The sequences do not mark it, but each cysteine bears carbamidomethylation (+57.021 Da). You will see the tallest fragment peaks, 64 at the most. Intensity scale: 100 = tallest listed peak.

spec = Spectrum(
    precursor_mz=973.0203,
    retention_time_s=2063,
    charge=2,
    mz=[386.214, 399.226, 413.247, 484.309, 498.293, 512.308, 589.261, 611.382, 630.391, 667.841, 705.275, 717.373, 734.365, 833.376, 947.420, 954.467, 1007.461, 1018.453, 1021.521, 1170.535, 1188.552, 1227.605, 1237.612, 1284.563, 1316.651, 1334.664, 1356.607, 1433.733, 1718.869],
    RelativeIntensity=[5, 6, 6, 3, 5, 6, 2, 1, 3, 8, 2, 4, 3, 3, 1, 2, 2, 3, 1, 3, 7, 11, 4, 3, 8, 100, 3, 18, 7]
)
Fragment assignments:
y6+ 630.391
y9+ +EFD 1021.521
y11+ +SE 1237.612
y12+ +P 1334.664
y12++ 667.841
y13+ +V 1433.733
y13++ 717.373
y16+ +ADV 1718.869
b4+ 413.247
b5+ +V 512.308
b6+ +V 611.382
y12-H2O+ 1316.651
internal-IADV 399.226
internal-PSEEFD 705.275
Proposed sequence: IIADVVPSEEFDKNAGIK
P(correct): 90%
Modified residues: none; Precursor error: +2.9 ppm; Share of listed intensity explained: 76%; Backbone bonds with an ion: 7 of 17; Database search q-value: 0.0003; Stretches of unproven order: A3-D4, S8-E9, E10-D12, K13-K18

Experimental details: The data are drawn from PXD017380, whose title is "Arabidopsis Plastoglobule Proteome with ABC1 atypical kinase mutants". The sample is from Arabidopsis thaliana. Recorded for this sample: strain: Col-0; time: 2.5 weeks growth; medium: soil, 16 hour photoperiod. Protease: trypsin. Analysis was carried out on Q Exactive.